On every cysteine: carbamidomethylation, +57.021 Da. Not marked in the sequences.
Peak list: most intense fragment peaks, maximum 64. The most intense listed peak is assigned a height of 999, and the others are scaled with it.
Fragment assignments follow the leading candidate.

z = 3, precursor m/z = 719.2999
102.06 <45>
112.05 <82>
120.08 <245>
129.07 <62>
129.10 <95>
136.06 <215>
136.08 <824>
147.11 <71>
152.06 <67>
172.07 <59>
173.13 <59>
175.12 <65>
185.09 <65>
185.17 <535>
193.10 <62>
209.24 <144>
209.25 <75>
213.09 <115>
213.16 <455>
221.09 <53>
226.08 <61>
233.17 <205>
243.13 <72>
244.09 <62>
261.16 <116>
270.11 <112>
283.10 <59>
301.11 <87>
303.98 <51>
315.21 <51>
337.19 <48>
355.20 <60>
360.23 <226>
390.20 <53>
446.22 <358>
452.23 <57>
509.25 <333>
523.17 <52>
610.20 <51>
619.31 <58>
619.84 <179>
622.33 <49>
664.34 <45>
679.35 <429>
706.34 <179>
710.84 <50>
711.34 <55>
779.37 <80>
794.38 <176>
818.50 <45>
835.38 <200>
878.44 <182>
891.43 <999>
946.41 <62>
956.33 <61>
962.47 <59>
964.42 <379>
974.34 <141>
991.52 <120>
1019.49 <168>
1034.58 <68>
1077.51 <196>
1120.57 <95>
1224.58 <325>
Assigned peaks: 136.08 (imm(Y)), 175.12 (y1), 270.11 (internal PDG), 446.22 (y9++), 452.23 (y4), 509.25 (y5), 523.17 (b5), 610.20 (b6), 622.33 (y6), 679.35 (y7), 794.38 (y8), 891.43 (y9), 956.33 (b10-H2O), 962.47 (y10), 974.34 (b10), 1019.49 (y11)
Best hit: M[+15.9949]GM[+15.9949]GNSYSGGYGAPDGLGGYGR
Confidence in the match: 0.99
Mods: oxidation on M1 and oxidation on M3 | Theoretical neutral mass: 2154.8735 Da | Matched intensity: 40% | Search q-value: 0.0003 | Source protein: Heterogeneous nuclear ribonucleoprotein H3 (Hnrnph3, D3Z3N4) | Residues: 302-323
Another precursor seems to contribute: IVFLEESSQQEK, charge 2, m/z 718.87; its peaks: 147.11 (y1), 213.16 (b2), 360.23 (b3), 619.31 (y5), 706.34 (y6), 835.38 (y7), 964.42 (y8), 1077.51 (y9), 1224.58 (y10)

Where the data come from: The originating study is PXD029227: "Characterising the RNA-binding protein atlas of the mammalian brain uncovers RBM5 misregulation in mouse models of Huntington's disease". The specimen is from Mus musculus. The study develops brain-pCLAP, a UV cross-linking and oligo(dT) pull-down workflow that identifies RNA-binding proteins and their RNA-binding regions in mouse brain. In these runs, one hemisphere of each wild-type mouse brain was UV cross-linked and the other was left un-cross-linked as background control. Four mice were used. Conditions of this sample: material: brain hemisphere dissociated cells; genotype: wild type (R6/2 littermate); treatment: UV cross-linked (254 nm); extract: oligo(dT) pull-down of RNA-bound peptides; method: Q Exactive HF, C18 nanoLC, DDA. Digestion was done with trypsin. The experiment used HCD for fragmentation.